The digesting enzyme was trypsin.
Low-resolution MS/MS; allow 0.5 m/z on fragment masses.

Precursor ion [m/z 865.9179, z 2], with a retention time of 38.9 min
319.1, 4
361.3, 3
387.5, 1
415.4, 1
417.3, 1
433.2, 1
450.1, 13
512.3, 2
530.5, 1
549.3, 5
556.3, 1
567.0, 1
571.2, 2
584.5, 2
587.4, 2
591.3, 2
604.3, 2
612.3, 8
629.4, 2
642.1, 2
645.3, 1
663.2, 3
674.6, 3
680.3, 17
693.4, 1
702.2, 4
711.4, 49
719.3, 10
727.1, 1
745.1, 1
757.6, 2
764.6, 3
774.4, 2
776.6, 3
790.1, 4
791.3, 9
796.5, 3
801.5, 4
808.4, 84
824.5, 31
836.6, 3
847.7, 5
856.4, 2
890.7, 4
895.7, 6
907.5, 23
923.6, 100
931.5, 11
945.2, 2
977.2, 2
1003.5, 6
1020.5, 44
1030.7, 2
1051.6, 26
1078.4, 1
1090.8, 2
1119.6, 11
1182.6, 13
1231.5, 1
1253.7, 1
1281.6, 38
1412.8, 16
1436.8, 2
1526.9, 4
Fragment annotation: 319.1 is y3; 450.1 is y4; 549.3 is y5; 680.3 is y6; 808.4 is y7; 907.5 is y8; 1020.5 is y9; 1119.6 is y10; 612.3 is b5; 711.4 is b6; 824.5 is b7; 923.6 is b8; 1051.6 is b9; 1182.6 is b10; 1281.6 is b11; 1412.8 is b12; 1526.9 is b13; 791.3 is y7-NH3; 1003.5 is y9-NH3; 796.5 is a7
Suggested sequence: FFPGYVLVQMVMNDA - almost certain, 99%
Modified residues: none
Chemical formula: C81H119N17O21S2
Error: +0.3 ppm
Bond coverage: 9 of 14